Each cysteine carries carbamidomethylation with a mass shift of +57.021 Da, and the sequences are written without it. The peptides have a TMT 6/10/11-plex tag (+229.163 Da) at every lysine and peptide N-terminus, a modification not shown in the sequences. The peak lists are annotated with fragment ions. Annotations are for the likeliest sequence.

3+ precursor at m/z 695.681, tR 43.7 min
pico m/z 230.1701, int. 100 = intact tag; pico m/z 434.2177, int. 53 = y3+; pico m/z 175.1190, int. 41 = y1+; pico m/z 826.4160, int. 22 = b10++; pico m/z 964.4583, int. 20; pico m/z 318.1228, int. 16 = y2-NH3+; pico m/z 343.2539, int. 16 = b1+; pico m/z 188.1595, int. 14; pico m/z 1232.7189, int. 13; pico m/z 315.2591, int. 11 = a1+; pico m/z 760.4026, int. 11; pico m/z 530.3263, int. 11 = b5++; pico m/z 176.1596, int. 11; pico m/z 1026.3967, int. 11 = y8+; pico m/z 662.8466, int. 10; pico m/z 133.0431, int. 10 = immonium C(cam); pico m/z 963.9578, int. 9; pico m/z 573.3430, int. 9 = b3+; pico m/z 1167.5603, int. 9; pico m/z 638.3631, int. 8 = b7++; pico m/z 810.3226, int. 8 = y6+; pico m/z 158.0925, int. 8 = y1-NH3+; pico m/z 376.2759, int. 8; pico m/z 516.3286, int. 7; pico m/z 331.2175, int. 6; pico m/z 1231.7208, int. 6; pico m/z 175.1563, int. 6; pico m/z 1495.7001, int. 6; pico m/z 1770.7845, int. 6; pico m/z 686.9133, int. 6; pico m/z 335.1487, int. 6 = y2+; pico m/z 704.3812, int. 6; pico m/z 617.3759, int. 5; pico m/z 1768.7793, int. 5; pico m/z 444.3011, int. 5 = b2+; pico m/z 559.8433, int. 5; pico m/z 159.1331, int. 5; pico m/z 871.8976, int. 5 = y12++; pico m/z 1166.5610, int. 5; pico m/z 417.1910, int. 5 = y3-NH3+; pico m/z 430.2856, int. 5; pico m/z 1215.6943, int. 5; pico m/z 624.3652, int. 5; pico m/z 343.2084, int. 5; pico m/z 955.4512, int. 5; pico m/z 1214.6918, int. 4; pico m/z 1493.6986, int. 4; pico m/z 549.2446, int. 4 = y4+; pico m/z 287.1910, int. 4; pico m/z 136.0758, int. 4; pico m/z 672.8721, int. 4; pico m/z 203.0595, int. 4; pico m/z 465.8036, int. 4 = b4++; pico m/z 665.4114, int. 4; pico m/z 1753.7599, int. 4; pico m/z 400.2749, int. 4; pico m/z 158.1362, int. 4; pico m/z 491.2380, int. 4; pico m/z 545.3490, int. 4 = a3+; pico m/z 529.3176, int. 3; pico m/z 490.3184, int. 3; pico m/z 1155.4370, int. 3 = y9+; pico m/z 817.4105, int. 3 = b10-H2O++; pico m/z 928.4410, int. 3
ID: LTEKESECTDVCR
Est. probability: 99%
Elemental formula: C79[13C]8H147N21[15N]2O31S2; Explained intensity: 58%; Bond coverage: 10 of 12; Organism: Mus musculus

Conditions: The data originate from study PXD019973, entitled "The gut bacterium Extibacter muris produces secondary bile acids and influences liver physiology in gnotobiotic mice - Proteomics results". The origin of the sample is Mus musculus. The sample: material: liver. Peptides were produced with trypsin as the protease. Note that the instrument was Q Exactive HF.